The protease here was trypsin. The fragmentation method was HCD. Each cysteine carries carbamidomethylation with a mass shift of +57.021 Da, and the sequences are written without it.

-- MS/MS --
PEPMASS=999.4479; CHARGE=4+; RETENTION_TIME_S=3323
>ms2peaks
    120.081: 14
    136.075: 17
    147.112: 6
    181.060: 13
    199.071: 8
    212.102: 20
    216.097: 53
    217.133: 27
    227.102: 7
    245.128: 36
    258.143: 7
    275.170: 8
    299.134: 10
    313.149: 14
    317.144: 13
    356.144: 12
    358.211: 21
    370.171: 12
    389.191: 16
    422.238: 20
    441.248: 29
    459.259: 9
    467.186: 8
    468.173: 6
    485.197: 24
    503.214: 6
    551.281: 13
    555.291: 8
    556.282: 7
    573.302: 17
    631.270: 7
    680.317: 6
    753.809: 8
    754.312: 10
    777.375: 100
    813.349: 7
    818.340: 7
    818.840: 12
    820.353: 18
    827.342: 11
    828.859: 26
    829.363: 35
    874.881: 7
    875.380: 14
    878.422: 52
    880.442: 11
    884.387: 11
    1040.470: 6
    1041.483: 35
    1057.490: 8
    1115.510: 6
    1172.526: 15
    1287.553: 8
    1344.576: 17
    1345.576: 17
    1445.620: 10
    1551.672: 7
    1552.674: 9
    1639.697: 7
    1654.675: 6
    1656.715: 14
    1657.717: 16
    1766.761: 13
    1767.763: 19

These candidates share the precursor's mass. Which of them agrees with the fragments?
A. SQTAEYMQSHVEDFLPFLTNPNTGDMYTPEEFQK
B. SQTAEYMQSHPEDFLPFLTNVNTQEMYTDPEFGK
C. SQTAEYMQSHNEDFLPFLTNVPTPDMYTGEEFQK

A

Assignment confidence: firm, 99%
What each peak is: Imm-F = 120.081; Imm-Y = 136.075; y1 = 147.112; b2-NH3 = 199.071; NP internal = 212.102; b2 = 216.097; PF-CO internal = 217.133; PE internal = 227.102; PF internal = 245.128; y2-NH3 = 258.143; y2 = 275.170; b3-H2O = 299.134; TNP internal = 313.149; b3 = 317.144; PEE internal = 356.144; FLP internal = 358.211; b4-H2O = 370.171; y6^2 = 389.191; y3 = 422.238; PFLT internal = 459.259; PNTGD internal = 485.197; PEEF internal = 503.214; y4 = 551.281; PFLTN internal = 573.302; PEEFQ internal = 631.270; y5 = 680.317; b13^2 = 753.809; b13^2 isotope = 754.312; y6 = 777.375; b14-H2O^2 = 818.340; b14-H2O^2 isotope = 818.840; y14-NH3^2 = 820.353; b14^2 = 827.342; y14^2 = 828.859; y14^2 isotope = 829.363; b15-H2O^2 = 874.881; b15-NH3^2 = 875.380; y7 = 878.422; y8 = 1041.483; y9 = 1172.526; y10 = 1287.553; y11 = 1344.576; y11 isotope = 1345.576; y12 = 1445.620; y14-NH3 = 1639.697; y14 = 1656.715; y14 isotope = 1657.717; b15 = 1766.761; b15 isotope = 1767.763